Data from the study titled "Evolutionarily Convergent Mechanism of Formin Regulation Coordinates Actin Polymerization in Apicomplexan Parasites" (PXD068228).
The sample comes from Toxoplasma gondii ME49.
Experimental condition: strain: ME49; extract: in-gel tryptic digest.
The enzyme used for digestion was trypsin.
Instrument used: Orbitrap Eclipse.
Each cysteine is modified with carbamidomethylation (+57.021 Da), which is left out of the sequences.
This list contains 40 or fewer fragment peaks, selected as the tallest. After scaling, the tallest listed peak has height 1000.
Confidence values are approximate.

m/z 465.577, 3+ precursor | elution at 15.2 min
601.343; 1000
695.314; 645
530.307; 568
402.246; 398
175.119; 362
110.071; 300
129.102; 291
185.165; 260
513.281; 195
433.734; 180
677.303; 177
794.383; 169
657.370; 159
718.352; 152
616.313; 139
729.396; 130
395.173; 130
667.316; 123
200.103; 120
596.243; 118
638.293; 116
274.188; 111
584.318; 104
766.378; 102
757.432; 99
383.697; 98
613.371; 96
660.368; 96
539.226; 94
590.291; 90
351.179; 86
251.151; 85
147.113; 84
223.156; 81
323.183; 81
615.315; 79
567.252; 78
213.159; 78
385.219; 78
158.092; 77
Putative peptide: VGGHSEAGVAQQVR
Match confidence: near certain
Formula: C57H95N21O20
Theoretical neutral mass: 1393.7062 Da
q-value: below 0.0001
From protein: PLU-1 family protein (TGME49_253750, S8F7G4)
Position in protein: 7019-7032
Organism: Toxoplasma gondii
Measured neutral mass: 1393.709 Da
Residues the ladder does not order: V1-H4, S5-E6
Annotation:
y(1) 175.119
y(2) 274.188
y(3) 402.246
y(4) 530.307
y(5) 601.343
y(7) 757.432
b(4) 351.179
b(6) 567.252
b(7) 638.293
b(8) 695.314
b(9) 794.383
y(1)-NH3 158.092
y(3)-NH3 385.219
y(4)-NH3 513.281
y(5)-NH3 584.318
b(8)-H2O 677.303
a(2) 129.102
a(4) 323.183
a(8) 667.316
internal AQ 200.103
immonium H 110.071